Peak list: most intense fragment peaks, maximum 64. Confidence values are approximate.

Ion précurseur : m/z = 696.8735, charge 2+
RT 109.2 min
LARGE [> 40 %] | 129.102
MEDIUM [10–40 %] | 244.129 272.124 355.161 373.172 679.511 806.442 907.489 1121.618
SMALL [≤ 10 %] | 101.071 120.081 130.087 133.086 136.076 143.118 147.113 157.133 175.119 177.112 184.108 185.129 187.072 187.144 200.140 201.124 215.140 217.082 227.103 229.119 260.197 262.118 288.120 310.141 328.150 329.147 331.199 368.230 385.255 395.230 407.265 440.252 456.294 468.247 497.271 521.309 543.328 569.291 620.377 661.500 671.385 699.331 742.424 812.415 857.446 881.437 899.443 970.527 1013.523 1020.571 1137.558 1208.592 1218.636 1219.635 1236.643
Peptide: [Carbamidomethyl]-VDTLTGEVNFLK
Reliability: likely
Precursor neutral mass: 1391.732 Da
Explained peaks:
120.081	immonium F
129.102	a(1)
130.087	y(1)-NH3
147.113	y(1)
187.072	internal GE
187.144	internal TL-CO
201.124	internal EV-CO
215.140	internal TL
217.082	internal DT
229.119	internal EV
244.129	a(2)
260.197	y(2)
262.118	internal NF
272.124	b(2)
288.120	internal TGE
355.161	b(3)-H2O
373.172	b(3)
407.265	y(3)
468.247	b(4)-H2O
521.309	y(4)
569.291	b(5)-H2O
620.377	y(5)
806.442	y(7)
907.489	y(8)
1020.571	y(9)
1121.618	y(10)
1218.636	y(11)-H2O
1219.635	y(11)-H2O iso1
1236.643	y(11)

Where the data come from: Sample organism: Homo sapiens. Recorded for this sample: material: skin stratum corneum (tape strip); clinical group: normal skin. Proteins were proteolysed with trypsin. Spectra were recorded on Q Exactive using HCD fragmentation.